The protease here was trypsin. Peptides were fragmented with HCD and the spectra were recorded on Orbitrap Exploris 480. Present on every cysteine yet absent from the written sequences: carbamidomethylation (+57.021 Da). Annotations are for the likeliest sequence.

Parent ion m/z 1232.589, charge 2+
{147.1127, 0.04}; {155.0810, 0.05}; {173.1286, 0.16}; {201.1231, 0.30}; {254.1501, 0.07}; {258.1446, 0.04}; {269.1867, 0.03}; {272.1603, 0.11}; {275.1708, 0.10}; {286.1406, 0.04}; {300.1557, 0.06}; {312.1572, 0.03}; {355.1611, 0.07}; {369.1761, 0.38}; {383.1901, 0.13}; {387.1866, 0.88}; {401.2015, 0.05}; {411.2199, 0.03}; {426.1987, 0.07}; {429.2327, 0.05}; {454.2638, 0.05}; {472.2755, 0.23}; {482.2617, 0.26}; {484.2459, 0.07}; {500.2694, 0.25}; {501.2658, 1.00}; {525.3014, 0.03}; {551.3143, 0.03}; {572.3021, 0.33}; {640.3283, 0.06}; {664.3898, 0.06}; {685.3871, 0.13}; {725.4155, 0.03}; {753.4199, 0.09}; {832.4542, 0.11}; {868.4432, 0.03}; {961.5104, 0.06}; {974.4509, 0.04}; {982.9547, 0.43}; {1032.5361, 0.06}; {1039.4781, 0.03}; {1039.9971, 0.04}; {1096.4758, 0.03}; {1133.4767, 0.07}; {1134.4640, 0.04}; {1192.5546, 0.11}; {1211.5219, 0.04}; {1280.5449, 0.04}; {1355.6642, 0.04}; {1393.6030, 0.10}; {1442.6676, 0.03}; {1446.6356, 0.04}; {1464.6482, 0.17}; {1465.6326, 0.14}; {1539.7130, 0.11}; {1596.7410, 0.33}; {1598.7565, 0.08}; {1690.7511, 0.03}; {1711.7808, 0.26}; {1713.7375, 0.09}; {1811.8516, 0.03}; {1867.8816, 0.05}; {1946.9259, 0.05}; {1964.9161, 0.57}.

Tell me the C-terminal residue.
Lysine, K.

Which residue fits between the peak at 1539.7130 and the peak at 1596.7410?
The step is 57.0280; glycine (G) has residue mass 57.0215 and matches it.

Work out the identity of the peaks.
mz,ion
501.27,y4
387.19,b4
1964.92,y18
982.95,y18^2+
369.18,b4-18
572.30,y5
1596.74,y14
201.12,b2
1711.78,y15
482.26,b5-18
500.27,b5
472.28,a5
173.13,a2
685.39,y6
383.19,int(DIPG)
1192.55,y10
1539.71,y13
832.45,y7
272.16,b3
275.17,y2
753.42,b8
254.15,b3-18
484.25,y4-17
355.16,int(PEQ)
426.20,int(APEQ)
300.16,int(ADI)
1032.54,y9
155.08,int(PG)
258.14,y2-17
286.14,int(VAD)
974.45,y18-17^2+
147.11,y1
1442.67,y12
725.42,a8
411.22,int(LAPE)
868.44,b9

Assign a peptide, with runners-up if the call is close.
TVADIPGVDGPSYCAEFLAPEQK (99%)

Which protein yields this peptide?
Lipoprotein (B5P46_08120, A0A4V1P2U4, Rhizobium leguminosarum), residues 113 to 135 (not unique: other genes encoding it, 5).

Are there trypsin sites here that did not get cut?
No site was missed.